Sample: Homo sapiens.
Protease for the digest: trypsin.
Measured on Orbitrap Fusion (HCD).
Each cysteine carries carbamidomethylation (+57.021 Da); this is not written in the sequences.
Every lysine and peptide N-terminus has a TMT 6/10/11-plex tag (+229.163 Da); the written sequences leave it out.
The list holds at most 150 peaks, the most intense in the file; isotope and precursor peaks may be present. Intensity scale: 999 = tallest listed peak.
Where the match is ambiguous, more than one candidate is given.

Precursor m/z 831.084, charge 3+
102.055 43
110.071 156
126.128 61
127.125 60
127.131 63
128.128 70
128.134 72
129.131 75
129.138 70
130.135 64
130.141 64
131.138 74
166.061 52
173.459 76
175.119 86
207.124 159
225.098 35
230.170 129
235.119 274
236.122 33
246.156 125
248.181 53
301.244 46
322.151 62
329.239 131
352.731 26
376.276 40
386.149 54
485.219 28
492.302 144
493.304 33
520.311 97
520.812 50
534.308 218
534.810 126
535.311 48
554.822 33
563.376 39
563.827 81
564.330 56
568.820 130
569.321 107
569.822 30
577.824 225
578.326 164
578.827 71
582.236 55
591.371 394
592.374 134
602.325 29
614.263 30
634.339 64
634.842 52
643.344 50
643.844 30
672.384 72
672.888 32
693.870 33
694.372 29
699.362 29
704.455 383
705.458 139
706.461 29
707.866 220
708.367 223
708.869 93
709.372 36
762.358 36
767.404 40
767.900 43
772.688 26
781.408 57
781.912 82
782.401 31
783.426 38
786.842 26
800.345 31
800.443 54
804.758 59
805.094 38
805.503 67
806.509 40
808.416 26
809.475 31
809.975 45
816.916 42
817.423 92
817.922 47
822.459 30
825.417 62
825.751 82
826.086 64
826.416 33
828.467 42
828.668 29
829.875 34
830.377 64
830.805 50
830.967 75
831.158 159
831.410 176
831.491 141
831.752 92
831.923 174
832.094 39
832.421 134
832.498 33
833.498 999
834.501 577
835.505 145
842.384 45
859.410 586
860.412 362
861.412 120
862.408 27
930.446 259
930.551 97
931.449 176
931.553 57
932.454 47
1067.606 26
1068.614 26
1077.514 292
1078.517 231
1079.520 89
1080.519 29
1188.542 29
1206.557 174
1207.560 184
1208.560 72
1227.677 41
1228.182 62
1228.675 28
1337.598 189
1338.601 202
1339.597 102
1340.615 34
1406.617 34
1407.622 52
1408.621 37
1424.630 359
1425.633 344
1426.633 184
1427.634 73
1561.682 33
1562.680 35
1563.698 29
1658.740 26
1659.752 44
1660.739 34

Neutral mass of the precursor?
Taking the proton mass 1.00728 off the m/z and then multiplying by 3 gives 2490.230 Da.

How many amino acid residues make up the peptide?
A total of 19 residues.

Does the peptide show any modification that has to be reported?
No.

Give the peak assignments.
175.119 y1 +R; 246.156 y2 +A; 602.325 y5 +QVE; 762.358 y6 +C; 859.410 y7 +P; 930.446 y8 +A; 1077.514 y9 +F; 1206.557 y10 +E; 1337.598 y11 +M; 1424.630 y12 +S; 1561.682 y13 +H; 1658.740 y14 +P; 329.239 b1 +V; 492.302 b2 +Y; 591.371 b3 +V; 704.455 b4 +I; 833.498 b5 +E; 930.551 b6 +P; 1067.606 b7 +H; 534.308 b7^2+; 577.824 b8^2+ +S; 643.344 b9^2+ +M; 707.866 b10^2+ +E; 781.408 b11^2+ +F; 816.916 b12^2+ +A; 842.384 y7-NH3; 1188.542 y10-H2O; 1406.617 y12-H2O; 568.820 b8-H2O^2+; 634.339 b9-H2O^2+; 301.244 a1; 563.376 a3; 805.503 a5; 207.124 internal PH-CO; 225.098 internal HS; 235.119 internal PH; 322.151 internal PHS; 386.149 internal PCQ; 485.219 internal PCQV; 582.236 internal PHSME; 614.263 internal PCQVE; 102.055 imm E; 110.071 imm H; 230.170 tag ion; 126.128 tag reporter; 127.125 tag reporter; 127.131 tag reporter; 128.128 tag reporter; 128.134 tag reporter; 129.131 tag reporter; 129.138 tag reporter; 130.135 tag reporter; 130.141 tag reporter; 131.138 tag reporter; 236.122 internal PH 13C; 493.304 b2 13C; 534.810 b7^2+ 13C; 535.311 b7^2+ 13C2; 569.321 b8-H2O^2+ 13C; 569.822 b8-H2O^2+ 13C2; 578.326 b8^2+ 13C; 578.827 b8^2+ 13C2; 592.374 b3 13C; 634.842 b9-H2O^2+ 13C; 643.844 b9^2+ 13C; 705.458 b4 13C; 706.461 b4 13C2; 708.367 b10^2+ 13C; 708.869 b10^2+ 13C2; 709.372 b10^2+ 13C3; 781.912 b11^2+ 13C; 806.509 a5 13C; 834.501 b5 13C; 835.505 b5 13C2; 860.412 y7 13C; 861.412 y7 13C2; 862.408 y7 13C3; 931.449 y8 13C; 931.553 b6 13C; 932.454 y8 13C2; 1068.614 b7 13C; 1078.517 y9 13C; 1079.520 y9 13C2; 1080.519 y9 13C3; 1207.560 y10 13C; 1208.560 y10 13C2; 1338.601 y11 13C; 1339.597 y11 13C2; 1407.622 y12-H2O 13C; 1408.621 y12-H2O 13C2; 1425.633 y12 13C; 1426.633 y12 13C2; 1427.634 y12 13C3; 1562.680 y13 13C; 1659.752 y14 13C

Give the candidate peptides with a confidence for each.
VYVIEPHSMEFAPCQVEAR
Match probability: 0.99
Could also be: nothing close

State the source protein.
Nuclear pore membrane glycoprotein 210 (NUP210, Q8TEM1), residues 530 to 548.

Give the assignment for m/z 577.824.
mz=577.824; ion=b8^2+; description=the first 8 residues (VYVIEPHS), charge 2+

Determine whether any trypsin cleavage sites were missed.
No missed sites.